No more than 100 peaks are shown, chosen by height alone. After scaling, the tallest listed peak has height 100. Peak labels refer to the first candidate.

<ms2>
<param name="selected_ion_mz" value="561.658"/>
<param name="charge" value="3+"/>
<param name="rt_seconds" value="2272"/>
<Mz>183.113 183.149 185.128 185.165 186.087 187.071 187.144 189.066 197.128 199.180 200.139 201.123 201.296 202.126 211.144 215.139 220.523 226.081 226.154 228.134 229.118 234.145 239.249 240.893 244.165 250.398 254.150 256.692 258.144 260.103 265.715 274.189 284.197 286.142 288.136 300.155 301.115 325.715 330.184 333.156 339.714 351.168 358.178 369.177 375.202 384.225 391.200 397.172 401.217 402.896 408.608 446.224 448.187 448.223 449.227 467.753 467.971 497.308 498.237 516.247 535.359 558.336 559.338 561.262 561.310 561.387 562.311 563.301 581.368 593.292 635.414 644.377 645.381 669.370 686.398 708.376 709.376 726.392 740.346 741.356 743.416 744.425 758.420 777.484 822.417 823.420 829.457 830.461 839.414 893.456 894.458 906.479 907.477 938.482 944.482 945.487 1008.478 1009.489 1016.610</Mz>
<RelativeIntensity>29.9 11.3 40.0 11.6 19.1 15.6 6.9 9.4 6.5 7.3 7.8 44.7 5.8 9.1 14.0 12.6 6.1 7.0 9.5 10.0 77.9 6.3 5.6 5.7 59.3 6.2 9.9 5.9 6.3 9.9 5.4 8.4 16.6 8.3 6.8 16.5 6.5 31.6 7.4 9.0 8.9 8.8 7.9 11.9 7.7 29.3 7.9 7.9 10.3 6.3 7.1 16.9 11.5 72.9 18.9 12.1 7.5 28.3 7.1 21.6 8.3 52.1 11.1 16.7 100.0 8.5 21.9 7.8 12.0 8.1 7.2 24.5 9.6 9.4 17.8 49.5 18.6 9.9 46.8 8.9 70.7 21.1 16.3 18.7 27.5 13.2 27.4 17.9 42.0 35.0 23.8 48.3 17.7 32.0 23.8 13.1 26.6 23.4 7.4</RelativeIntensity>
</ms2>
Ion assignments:
274.189: y2 +VR
558.336: y5 +GLN
686.398: y6 +Q
743.416: y7 +G
906.479: y8 +Y
581.368: b5
339.714: b6^2 +P
777.484: b7 +V
669.370: y6-NH3
726.392: y7-NH3
215.139: a2
559.338: y5 M+1
744.425: y7 M+1
907.477: y8 M+1
Proposed sequence: LEKPLPVYGQGLNVR
Match probability: 0.99
Mods: none
Chemical formula: C77H127N21O21
Calculated mass: 1681.9515 Da
Bonds covered: 7 of 14
Organism: Chlorobaculum tepidum
Observed mass: 1681.952 Da
Residues the ladder does not order: L1-L5, G11-N13, V14-R15

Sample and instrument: The origin of the sample is Chlorobaculum tepidum TLS. Recorded for this sample: material: extracellular sulfur globules; time: 20 hours post incubation. Protein digestion was performed with trypsin. Fragmentation mode: HCD.